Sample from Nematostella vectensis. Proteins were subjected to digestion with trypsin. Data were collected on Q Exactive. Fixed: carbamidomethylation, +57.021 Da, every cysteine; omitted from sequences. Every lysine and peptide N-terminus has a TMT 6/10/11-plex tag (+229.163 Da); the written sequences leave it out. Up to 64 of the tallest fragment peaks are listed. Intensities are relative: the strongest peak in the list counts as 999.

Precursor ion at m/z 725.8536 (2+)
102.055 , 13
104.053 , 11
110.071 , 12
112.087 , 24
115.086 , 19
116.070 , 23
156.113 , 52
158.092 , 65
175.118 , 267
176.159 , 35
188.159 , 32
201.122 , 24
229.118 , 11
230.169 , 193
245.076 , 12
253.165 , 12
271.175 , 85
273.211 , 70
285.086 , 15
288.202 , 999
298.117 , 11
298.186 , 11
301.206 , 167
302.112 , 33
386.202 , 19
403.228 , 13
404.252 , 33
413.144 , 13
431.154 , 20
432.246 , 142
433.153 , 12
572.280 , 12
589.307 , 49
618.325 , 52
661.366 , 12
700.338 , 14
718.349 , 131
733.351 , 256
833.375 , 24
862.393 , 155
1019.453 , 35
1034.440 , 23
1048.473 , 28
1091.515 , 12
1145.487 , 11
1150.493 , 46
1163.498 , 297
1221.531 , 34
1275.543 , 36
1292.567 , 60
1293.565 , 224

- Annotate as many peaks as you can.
  y_1 +R = 175.118 | y_2 +L = 288.202 | y_3 +D = 403.228 | y_4 +W = 589.307 | y_5 +E = 718.349 | y_6 +D = 833.375 | y_7 +W = 1019.453 | y_8 +M = 1150.493 | b_1 +A = 301.206 | b_2 +M = 432.246 | b_3 +W = 618.325 | b_4 +D = 733.351 | b_5 +E = 862.393 | b_6 +W = 1048.473 | b_7 +D = 1163.498 | y_1-17 = 158.092 | y_2-17 = 271.175 | y_3-17 = 386.202 | y_4-17 = 572.280 | y_5-18 = 700.338 | b_7-18 = 1145.487 | a_1 = 273.211 | a_2 = 404.252 | int. DL-28 = 201.122 | int. DL = 229.118 | int. DE = 245.076 | int. WD = 302.112 | int. WDE-18 = 413.144 | int. WDE = 431.154 | int. MWD = 433.153 | E immonium = 102.055 | M immonium = 104.053 | R-17 immonium = 112.087 | whole tag = 230.169

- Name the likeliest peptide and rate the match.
  AMWDEWDLR
Estimated probability: 99%